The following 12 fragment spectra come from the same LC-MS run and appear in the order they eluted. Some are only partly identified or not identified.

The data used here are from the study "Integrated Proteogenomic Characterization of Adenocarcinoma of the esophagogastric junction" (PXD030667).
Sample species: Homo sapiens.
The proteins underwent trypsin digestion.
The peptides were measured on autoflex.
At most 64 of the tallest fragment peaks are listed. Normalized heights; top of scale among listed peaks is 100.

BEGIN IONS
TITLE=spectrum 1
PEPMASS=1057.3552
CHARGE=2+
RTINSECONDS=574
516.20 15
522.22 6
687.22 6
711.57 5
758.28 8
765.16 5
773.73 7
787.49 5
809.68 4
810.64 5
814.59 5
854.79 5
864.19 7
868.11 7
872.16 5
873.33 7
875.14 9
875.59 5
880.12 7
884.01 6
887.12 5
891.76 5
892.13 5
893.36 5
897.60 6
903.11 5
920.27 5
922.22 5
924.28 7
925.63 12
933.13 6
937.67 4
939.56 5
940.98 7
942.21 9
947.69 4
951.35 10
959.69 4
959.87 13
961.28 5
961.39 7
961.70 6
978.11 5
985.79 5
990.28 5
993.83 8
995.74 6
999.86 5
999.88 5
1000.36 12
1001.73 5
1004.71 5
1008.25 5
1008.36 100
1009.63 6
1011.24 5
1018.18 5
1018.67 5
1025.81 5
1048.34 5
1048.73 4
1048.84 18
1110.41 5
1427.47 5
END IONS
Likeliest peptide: DREDS(ph)PERC(cam)SDS(ph)DEEK
Confidence in the match: 0.60
Other contenders: DREDSPERC(cam)S(ph)DS(ph)DEEK (0.25); anything else (0.15)
Positional isomers that this scan does not fully resolve.
Species: Homo sapiens | Neutral mass: 2112.696 Da
Interpreted peaks under the best match:
1008.36: p-H3PO4²⁺
1048.84: p-NH3²⁺
516.20: b4
1000.36: y15²⁺ iso1
951.35: y8-H3PO4
687.22: y5
1048.34: p-H2O²⁺
999.86: y15²⁺
1427.47: b11

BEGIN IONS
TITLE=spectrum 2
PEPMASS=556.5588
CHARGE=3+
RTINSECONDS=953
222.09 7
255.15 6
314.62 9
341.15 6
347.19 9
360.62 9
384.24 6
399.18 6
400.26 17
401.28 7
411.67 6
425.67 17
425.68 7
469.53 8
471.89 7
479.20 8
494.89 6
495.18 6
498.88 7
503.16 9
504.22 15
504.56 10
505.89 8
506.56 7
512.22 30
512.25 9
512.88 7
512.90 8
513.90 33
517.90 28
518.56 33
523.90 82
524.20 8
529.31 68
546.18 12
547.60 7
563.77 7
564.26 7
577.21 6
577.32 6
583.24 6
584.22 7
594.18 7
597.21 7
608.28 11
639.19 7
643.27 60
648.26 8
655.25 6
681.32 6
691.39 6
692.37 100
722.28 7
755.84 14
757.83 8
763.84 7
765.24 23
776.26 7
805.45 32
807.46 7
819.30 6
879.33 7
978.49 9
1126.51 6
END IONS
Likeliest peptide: S(ph)SKC(cam)C(cam)C(cam)IYEKPR
Confidence in the match: 0.55
Other contenders: SS(ph)KC(cam)C(cam)C(cam)IYEKPR (0.35)
Positional isomers that this scan does not fully resolve.
Species: Homo sapiens | Neutral mass: 1666.655 Da
Interpreted peaks under the best match:
692.37: y5
523.90: p-H3PO4³⁺
529.31: y4
643.27: y9²⁺
805.45: y6
765.24: b6-H3PO4
400.26: y3
594.18: C(cam)C(cam)C(cam)I internal
255.15: y2-NH3

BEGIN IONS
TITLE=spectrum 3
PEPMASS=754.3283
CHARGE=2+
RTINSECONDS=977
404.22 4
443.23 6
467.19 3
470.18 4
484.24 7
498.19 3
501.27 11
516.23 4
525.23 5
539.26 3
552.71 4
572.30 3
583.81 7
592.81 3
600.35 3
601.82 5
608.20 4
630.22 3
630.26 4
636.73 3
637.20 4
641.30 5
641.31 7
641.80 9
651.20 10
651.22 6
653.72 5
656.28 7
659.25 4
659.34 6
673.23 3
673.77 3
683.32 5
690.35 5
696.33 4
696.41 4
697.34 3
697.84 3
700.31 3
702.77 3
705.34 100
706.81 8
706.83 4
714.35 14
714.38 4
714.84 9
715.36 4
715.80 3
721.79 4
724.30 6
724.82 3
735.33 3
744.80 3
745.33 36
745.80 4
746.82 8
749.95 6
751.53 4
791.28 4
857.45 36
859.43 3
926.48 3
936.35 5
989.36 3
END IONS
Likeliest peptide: (pyro)-QDTRS(ph)PTSAPTQR
Confidence in the match: 0.95
Mods: cyclisation to pyroglutamate on the N-terminus and phosphorylation on S5 | Monoisotopic mass: 1506.6464 Da | Species: Homo sapiens | Neutral mass: 1506.642 Da
Interpreted peaks:
705.34: p-H3PO4²⁺
857.45: y8
745.33: p-H2O²⁺
501.27: y4
484.24: y4-NH3
659.34: y6
651.22: b5
641.30: y11²⁺
936.35: b8
552.71: b10²⁺
404.22: y3
467.19: b4-NH3
989.36: b9-H2O
572.30: y5
926.48: y9-H3PO4

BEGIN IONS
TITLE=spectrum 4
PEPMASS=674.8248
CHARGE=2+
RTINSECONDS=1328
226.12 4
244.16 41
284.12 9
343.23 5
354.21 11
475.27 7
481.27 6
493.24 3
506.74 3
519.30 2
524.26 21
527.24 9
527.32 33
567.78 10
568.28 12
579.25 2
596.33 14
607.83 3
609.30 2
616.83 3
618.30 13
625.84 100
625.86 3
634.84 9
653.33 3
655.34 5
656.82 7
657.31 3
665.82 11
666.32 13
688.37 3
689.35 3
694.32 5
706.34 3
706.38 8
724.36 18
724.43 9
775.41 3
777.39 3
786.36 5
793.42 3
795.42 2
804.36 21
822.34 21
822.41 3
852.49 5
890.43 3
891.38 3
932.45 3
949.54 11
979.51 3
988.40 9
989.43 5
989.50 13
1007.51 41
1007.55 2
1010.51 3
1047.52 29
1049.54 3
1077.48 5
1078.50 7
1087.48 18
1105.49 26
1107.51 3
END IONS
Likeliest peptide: (ac)-ATSPQKS(ph)PSVPK
Confidence in the match: 0.99
Mods: acetylation on the N-terminus and phosphorylation on S7 | Monoisotopic mass: 1347.6435 Da | Species: Homo sapiens | Neutral mass: 1347.635 Da
Interpreted peaks:
625.84: p-H3PO4²⁺
244.16: y2
1007.51: b10-H3PO4
527.32: y5
1047.52: y9
1105.49: b10
822.34: b7
524.26: y9²⁺
724.36: b7-H3PO4
1087.48: b10-H2O
596.33: y6-H3PO4
618.30: y11²⁺
666.32: p-NH3²⁺
568.28: y10²⁺ iso1
354.21: PQK internal
949.54: y9-H3PO4
665.82: p-H2O²⁺
567.78: y10²⁺
988.40: b9-H2O
724.43: y7-H3PO4
284.12: b3-H2O
527.24: b5
475.27: y9-H3PO4²⁺
852.49: y8-H3PO4
694.32: y6
655.34: b6
343.23: y3
822.41: y7
932.45: y8-H2O
609.30: y11-H2O²⁺

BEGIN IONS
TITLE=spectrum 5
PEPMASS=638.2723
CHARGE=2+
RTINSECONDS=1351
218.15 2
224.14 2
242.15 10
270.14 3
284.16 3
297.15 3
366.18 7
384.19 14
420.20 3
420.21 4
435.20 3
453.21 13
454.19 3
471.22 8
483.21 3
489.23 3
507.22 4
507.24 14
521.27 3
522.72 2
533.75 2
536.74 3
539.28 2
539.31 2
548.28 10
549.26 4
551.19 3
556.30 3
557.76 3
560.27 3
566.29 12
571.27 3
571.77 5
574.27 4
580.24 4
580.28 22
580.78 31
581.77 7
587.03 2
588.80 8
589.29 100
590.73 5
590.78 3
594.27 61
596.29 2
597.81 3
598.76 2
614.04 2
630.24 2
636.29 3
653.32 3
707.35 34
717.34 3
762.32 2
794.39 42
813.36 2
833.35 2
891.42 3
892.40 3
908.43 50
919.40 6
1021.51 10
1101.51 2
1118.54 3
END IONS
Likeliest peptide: S(ph)SLNSISSSDAK
Confidence in the match: 0.60
Other contenders: SS(ph)LNSISSSDAK (0.40)
Positional isomers that this scan does not fully resolve.
Species: Homo sapiens | Neutral mass: 1274.530 Da
Interpreted peaks under the best match:
589.29: p-H3PO4²⁺
594.27: y6
908.43: y9
794.39: y8
707.35: y7
384.19: b4-H3PO4
507.24: y5
1021.51: y10
471.22: b5-H3PO4
420.21: y4
489.23: y5-H2O
270.14: b3-H3PO4
551.19: b5-H2O
218.15: y2

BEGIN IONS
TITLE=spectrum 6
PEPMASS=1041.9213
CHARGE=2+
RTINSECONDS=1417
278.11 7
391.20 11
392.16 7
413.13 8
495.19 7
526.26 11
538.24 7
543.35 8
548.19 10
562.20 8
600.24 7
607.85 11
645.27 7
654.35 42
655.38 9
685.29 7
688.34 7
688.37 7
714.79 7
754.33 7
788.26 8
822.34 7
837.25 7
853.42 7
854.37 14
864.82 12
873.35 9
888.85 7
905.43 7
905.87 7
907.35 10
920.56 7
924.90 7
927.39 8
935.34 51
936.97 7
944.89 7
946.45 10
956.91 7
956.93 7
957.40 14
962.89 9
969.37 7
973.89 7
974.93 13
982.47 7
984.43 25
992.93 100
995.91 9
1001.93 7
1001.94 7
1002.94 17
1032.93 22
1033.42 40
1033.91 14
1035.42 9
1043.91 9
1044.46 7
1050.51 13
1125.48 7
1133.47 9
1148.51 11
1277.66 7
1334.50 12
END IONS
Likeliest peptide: HSYC(cam)C(cam)GGLPTES(ph)PHSSVK
Confidence in the match: 0.80
Other contenders: HSYC(cam)C(cam)GGLPT(ph)ESPHSSVK (0.10)
Positional isomers that this scan does not fully resolve.
Species: Homo sapiens | Neutral mass: 2081.828 Da
Interpreted peaks under the best match:
992.93: p-H3PO4²⁺
935.34: b8
654.35: y6
1033.42: p-NH3²⁺
1032.93: p-H2O²⁺
1050.51: y10-H3PO4
1148.51: y10
548.19: b4
907.35: a8
1133.47: b10
714.79: b13-H3PO4²⁺
1277.66: y13-H3PO4

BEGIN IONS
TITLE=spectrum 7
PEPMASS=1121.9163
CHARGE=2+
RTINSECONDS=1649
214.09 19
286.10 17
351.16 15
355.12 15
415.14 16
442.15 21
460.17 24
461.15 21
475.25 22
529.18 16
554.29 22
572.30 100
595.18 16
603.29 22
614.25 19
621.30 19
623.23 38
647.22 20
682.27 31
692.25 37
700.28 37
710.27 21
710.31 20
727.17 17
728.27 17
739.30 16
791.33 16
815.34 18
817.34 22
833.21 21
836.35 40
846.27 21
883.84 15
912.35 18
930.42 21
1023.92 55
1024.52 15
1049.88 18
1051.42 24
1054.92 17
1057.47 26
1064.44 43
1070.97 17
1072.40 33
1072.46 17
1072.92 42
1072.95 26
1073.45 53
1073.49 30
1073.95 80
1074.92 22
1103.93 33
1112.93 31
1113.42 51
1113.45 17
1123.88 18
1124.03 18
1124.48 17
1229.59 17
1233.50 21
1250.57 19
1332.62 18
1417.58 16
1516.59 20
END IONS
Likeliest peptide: STDSSSYPSPC(cam)AS(ph)PS(ph)PPSSGK
Confidence in the match: 0.85
Other contenders: anything else (0.15)
Mods: carbamidomethylation on C11, phosphorylation on S13 and phosphorylation on S15 | Monoisotopic mass: 2241.8174 Da | Species: Homo sapiens | Neutral mass: 2241.818 Da
Interpreted peaks:
572.30: y6
1113.42: p-NH3²⁺
1072.92: p-H3PO4²⁺
836.35: y8
1112.93: p-H2O²⁺
460.17: b5-H2O
554.29: y6-H2O
475.25: y5
1233.50: y12-H3PO4
710.27: b7-H2O
912.35: b9
728.27: b7
286.10: b3-H2O
529.18: y10-NH3²⁺
739.30: y7
1417.58: y14-H3PO4

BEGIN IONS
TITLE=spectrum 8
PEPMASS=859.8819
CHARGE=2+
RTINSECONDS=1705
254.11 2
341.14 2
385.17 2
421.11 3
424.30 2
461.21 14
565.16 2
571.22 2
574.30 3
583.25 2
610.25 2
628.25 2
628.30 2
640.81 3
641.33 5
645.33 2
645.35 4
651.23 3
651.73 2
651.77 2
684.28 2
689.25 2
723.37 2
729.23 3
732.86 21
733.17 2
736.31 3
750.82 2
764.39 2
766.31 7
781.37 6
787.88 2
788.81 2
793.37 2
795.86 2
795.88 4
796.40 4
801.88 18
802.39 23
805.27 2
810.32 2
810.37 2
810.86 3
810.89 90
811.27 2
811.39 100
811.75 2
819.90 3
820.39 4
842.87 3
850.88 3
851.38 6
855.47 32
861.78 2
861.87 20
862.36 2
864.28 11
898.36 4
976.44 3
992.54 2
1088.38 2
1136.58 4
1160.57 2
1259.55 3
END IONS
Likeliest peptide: SS(ph)PSGSSGHPLALGPC(cam)K
Confidence in the match: 0.75
Other contenders: S(ph)SPSGSSGHPLALGPC(cam)K (0.20)
Positional isomers that this scan does not fully resolve.
Species: Homo sapiens | Neutral mass: 1717.749 Da
Interpreted peaks under the best match:
811.39: p-H3PO4²⁺ iso1
810.89: p-H3PO4²⁺
855.47: y8
732.86: y15²⁺
461.21: y4
864.28: b9
766.31: b9-H3PO4
851.38: p-NH3²⁺
1136.58: y11
645.35: y6
850.88: p-H2O²⁺
574.30: y5
976.44: b11-H3PO4
421.11: b4-H2O
341.14: b4-H3PO4
992.54: y9
254.11: b3-H3PO4
565.16: b6-H2O
628.30: y6-NH3
1160.57: b13-H3PO4

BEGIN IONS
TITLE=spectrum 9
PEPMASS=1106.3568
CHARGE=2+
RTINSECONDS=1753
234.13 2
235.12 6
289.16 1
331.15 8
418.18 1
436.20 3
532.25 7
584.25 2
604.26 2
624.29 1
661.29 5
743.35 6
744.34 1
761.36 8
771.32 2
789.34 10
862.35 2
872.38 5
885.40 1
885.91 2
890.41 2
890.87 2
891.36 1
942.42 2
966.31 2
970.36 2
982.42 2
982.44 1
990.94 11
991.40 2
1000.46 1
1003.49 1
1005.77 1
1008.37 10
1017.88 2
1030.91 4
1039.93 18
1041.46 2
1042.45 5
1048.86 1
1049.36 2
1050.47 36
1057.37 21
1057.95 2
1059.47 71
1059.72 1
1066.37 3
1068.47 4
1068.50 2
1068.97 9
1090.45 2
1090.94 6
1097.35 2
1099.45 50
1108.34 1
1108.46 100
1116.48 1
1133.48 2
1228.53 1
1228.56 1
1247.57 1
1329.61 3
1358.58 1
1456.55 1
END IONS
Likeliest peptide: no confident match
Neutral mass: 2210.699 Da

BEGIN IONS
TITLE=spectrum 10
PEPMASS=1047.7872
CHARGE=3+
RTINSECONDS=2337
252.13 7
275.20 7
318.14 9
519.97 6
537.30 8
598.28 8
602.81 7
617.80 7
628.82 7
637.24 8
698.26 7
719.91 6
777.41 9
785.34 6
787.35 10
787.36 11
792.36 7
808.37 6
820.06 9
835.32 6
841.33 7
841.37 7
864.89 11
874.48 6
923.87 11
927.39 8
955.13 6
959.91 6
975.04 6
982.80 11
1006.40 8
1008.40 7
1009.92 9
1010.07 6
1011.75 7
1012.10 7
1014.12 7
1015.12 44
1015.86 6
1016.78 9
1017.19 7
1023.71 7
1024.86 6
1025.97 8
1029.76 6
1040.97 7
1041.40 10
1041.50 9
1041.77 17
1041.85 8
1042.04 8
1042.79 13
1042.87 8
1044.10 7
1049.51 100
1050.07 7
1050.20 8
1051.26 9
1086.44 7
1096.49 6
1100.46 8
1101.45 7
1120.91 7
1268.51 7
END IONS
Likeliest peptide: YLVDGTKPNAGSEEIS(ph)S(ph)EDDELVEEKK
Confidence in the match: 0.30
Other contenders: YLVDGTKPNAGS(ph)EEIS(ph)SEDDELVEEKK (0.15); YLVDGTKPNAGS(ph)EEISS(ph)EDDELVEEKK (0.15); anything else (0.40)
Positional isomers that this scan does not fully resolve.
Neutral mass: 3140.340 Da
Interpreted peaks under the best match:
1015.12: p-H3PO4³⁺
1041.77: p-H2O³⁺
777.41: b7
275.20: y2
874.48: b8

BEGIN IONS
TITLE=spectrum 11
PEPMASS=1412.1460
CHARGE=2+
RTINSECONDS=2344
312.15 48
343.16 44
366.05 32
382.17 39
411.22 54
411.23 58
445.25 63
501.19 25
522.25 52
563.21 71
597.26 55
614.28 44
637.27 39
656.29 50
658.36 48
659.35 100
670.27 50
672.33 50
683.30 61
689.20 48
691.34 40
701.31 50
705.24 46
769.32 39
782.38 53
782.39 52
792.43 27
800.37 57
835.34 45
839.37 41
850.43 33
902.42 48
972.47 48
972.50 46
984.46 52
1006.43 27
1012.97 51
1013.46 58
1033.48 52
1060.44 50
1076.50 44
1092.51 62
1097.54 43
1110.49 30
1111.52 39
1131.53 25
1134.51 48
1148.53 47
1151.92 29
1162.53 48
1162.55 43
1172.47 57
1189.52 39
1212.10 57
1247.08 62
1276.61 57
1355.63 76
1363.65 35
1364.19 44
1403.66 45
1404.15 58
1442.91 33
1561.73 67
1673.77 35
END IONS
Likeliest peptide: ELSVQDQPSLSPTSLQNSSSHT(ph)TTAK
Confidence in the match: 0.15
Other contenders: ELSVQDQPSLSPTSLQNSSS(ph)HTTTAK (0.15); ELSVQDQPSLSPTSLQNSSSHTT(ph)TAK (0.10); ELSVQDQPSLSPTSLQNSSSHTTT(ph)AK (0.05); anything else (0.55)
Positional isomers that this scan does not fully resolve.
Neutral mass: 2822.277 Da
Interpreted peaks under the best match:
800.37: b7
984.46: b9
1076.50: y20²⁺
1097.54: b10
1189.52: y22-NH3²⁺

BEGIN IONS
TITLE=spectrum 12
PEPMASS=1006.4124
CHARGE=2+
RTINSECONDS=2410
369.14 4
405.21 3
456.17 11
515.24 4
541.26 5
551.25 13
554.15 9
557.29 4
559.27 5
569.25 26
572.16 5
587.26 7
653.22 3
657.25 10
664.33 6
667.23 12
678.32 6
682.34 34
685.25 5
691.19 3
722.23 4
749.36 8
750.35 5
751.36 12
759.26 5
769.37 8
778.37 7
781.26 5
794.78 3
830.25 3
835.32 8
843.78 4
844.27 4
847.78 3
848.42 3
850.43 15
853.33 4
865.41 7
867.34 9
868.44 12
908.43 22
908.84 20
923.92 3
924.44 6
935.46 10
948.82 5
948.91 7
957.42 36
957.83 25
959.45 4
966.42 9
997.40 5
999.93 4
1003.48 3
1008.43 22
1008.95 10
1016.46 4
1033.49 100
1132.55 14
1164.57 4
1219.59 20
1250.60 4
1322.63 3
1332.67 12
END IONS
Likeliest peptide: KGS(ph)S(ph)GNASEVSVAC(cam)LTER
Confidence in the match: 0.70
Other contenders: KGSS(ph)GNAS(ph)EVSVAC(cam)LTER (0.05); KGS(ph)SGNAS(ph)EVSVAC(cam)LTER (0.05); anything else (0.20)
Positional isomers that this scan does not fully resolve.
Neutral mass: 2010.810 Da
Interpreted peaks under the best match:
957.42: p-H3PO4²⁺
935.46: y8
749.36: y6
678.32: y5
997.40: p-H2O²⁺
1250.60: y11
405.21: y3
691.19: b6
848.42: y7